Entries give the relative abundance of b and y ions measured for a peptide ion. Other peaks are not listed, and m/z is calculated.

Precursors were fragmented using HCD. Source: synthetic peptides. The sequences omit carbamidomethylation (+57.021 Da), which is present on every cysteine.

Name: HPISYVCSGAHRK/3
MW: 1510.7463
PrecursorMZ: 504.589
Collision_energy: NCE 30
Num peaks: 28
147.113 70 y1
220.640 50 y3^2
235.119 360 b2
256.159 20 y4^2
284.669 80 y5^2
303.214 80 y2
328.185 130 y6^2
348.203 20 b3
349.187 20 b6^2
408.201 250 y7^2
435.235 100 b4
440.273 160 y3
457.735 120 y8^2
511.310 130 y4
539.267 70 y9^2
568.331 410 y5
582.783 609 y10^2
598.298 430 b5
639.325 360 y11^2
655.363 669 y6
683.328 90 b12^2
687.851 999 y12^2
697.367 320 b6
815.394 599 y7
857.397 20 b7
914.463 120 y8
1077.526 60 y9
1164.558 190 y10

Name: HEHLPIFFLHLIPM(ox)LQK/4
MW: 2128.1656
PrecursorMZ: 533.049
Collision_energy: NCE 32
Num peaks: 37
147.113 173 y1
202.587 146 b3^2
259.130 173 b4^2
267.109 280 b2
275.171 80 y2
307.656 333 b5^2
316.675 93 y5^2
388.255 93 y3
404.168 773 b3
419.246 80 y10^3
424.561 280 b10^3
437.732 133 b7^2
462.256 120 b11^3
498.289 160 y8^2
499.950 40 b12^3
511.266 280 b8^2
517.252 693 b4
535.291 40 y4
538.314 226 y13^3
554.831 53 y9^2
567.808 133 b9^2
628.365 53 y10^2
632.344 999 y5
636.338 213 b10^2
692.880 80 b11^2
701.899 360 y11^2
745.428 253 y6
749.422 133 b12^2
758.441 160 y12^2
806.968 240 y13^2
858.512 186 y7
874.457 53 b7
995.571 133 y8
996.561 67 y16^2
1021.525 67 b8
1108.655 13 y9
1134.609 80 b9

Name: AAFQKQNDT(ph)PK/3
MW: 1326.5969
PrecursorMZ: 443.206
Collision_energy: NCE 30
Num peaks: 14
143.081 460 b2
147.113 160 y1
244.166 999 y2
425.180 90 y3
455.705 210 y7^2
519.734 160 y8^2
540.207 110 y4
546.303 100 b5
593.269 529 y9^2
628.787 240 y10^2
654.249 200 y5
674.362 180 b6
782.308 90 y6
910.403 300 y7

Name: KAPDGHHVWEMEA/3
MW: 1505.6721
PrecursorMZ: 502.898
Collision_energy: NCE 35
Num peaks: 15
200.139 283 b2
219.098 104 y2
350.138 30 y3
372.183 328 b7^2
412.219 89 b4
421.717 343 b8^2
514.757 328 b9^2
579.278 999 b10^2
606.299 104 b6
644.798 149 b11^2
709.320 30 b12^2
743.358 89 b7
842.427 149 b8
1028.506 30 b9
1157.549 30 b10

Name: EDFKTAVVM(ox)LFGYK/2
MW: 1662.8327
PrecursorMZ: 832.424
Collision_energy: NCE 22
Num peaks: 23
147.113 41 y1
245.077 41 b2
367.198 143 y3
392.145 82 b3
514.266 41 y4
520.240 102 b4
621.288 102 b5
627.350 41 y5
636.855 122 y11^2
692.325 82 b6
710.389 999 y12^2
767.902 61 y13^2
774.385 102 y6
791.393 265 b7
873.454 184 y7
890.462 61 b8
972.522 143 y8
1037.497 20 b9
1043.559 184 y9
1144.607 367 y10
1150.581 41 b10
1297.650 41 b11
1517.734 41 b13

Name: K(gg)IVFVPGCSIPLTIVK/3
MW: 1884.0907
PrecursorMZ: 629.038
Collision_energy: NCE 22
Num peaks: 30
147.113 30 y1
246.181 20 y2
335.729 130 y6^2
356.229 30 b2
392.271 20 y7^2
399.747 20 b6^2
428.258 30 b7^2
455.298 30 b3
460.313 10 y4
508.273 50 b8^2
515.802 60 y9^2
551.789 80 b9^2
573.397 10 y5
592.839 719 y11^2
602.366 90 b4
608.331 40 b10^2
642.373 40 y12^2
670.450 999 y6
701.434 639 b5
715.907 10 y13^2
765.442 20 y14^2
783.534 80 y7
855.509 70 b7
870.566 190 y8
1015.539 40 b8
1030.597 40 y9
1087.618 60 y10
1102.571 100 b9
1184.671 50 y11
1215.655 60 b10